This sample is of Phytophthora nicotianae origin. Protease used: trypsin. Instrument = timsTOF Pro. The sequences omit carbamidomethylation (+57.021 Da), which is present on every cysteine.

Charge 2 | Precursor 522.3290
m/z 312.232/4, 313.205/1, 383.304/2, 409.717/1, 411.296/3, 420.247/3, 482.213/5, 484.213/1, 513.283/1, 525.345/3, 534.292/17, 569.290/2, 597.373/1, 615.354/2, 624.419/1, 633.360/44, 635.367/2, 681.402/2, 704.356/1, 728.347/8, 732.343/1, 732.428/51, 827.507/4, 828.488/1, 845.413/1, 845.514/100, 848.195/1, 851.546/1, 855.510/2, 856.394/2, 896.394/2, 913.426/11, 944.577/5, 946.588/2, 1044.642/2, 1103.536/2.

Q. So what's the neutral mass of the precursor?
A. A neutral mass of 1042.643 Da follows from (m/z − 1.00728) × 2.

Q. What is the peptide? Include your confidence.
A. VVLVVNVSSK (confidence 0.99)

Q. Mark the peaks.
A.
420.247 y(4)
534.292 y(5)
633.360 y(6)
732.428 y(7)
845.514 y(8)
944.577 y(9)
312.232 b(3)
411.296 b(4)
624.419 b(6)
615.354 y(6)-H2O
827.507 y(8)-H2O
828.488 y(8)-NH3
383.304 a(4)

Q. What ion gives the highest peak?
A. You are looking at y(8) at m/z 845.514, which corresponds to the last 8 residues (LVVNVSSK), charge 1+.